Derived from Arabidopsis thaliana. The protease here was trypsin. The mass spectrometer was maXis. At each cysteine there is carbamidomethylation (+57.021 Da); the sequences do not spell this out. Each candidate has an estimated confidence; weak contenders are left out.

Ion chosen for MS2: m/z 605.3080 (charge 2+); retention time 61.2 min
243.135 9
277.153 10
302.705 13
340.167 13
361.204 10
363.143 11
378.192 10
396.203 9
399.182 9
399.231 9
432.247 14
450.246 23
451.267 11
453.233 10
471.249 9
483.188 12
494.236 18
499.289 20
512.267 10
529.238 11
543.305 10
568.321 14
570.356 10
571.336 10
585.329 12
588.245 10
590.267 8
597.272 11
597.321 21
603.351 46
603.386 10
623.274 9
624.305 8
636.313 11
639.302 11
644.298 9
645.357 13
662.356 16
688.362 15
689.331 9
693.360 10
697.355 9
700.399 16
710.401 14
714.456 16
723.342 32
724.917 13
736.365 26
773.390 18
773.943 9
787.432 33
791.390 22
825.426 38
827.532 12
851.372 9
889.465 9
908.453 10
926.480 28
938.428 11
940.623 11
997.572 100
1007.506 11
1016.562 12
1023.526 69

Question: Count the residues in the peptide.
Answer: Peptide length = 9 residues.

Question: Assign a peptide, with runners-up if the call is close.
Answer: WPTDLFFQR (confident)

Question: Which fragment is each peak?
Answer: y8 at 1023.526 | y6 at 825.426 | y7 at 926.480 | y3 at 450.246 | y4 at 597.321 | y5 at 710.401 | y8^2 at 512.267

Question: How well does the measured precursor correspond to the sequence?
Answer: The deviation from the calculated m/z of 605.3062 is +3.0 ppm.

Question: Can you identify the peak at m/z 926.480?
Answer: m/z 926.480 is assigned as y7, that is, the last 7 residues (TDLFFQR), charge 1+.

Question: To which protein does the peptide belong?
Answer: Ubiquinol oxidase 1a, mitochondrial (AOX1A, Q39219), residues 165 to 173; number of other genes with the same peptide: 8.